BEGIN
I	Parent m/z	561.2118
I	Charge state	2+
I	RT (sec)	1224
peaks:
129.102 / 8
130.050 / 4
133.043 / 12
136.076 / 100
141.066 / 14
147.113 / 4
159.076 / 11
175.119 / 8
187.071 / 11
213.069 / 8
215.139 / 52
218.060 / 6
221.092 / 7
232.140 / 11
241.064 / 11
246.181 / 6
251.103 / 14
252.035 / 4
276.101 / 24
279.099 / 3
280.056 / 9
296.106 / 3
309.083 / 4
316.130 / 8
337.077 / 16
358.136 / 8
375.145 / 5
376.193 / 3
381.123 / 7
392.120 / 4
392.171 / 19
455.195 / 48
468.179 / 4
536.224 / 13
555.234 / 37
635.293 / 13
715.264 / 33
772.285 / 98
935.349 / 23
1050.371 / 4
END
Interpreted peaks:
mz,ion
175.12,y1
232.14,y2
392.17,y3
555.23,y4
715.26,y5
358.14,y5^2
772.29,y6
935.35,y7
468.18,y7^2
1050.37,y8
187.07,b2
375.15,y3-17
159.08,a2
218.06,internal GC(cam)
221.09,internal YG
251.10,internal DY-28
279.10,internal DY
381.12,internal YGC(cam)
133.04,imm. C(cam)
136.08,imm. Y
Shortlist:
1) ADYGC(cam)YC(cam)GR (confidence 0.99)
Modifications: carbamidomethylation on C5 and carbamidomethylation on C7
Formula: C45H64N14O16S2
Mass error: +2.2 ppm
Intensity explained: 62%
Bond coverage: 8 of 8
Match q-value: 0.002
Peptide ends: one end was not made by the enzyme

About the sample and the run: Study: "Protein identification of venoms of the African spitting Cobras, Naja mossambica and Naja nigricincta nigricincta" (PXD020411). Species in the dataset: Naja mossambica and Naja nigricincta nigricincta. Sample conditions: material: venom; extract: unstained SDS-PAGE, in-gel trypsin digestion; method: DDA re-run with precursor exclusion list. Proteins were cut into peptides with trypsin.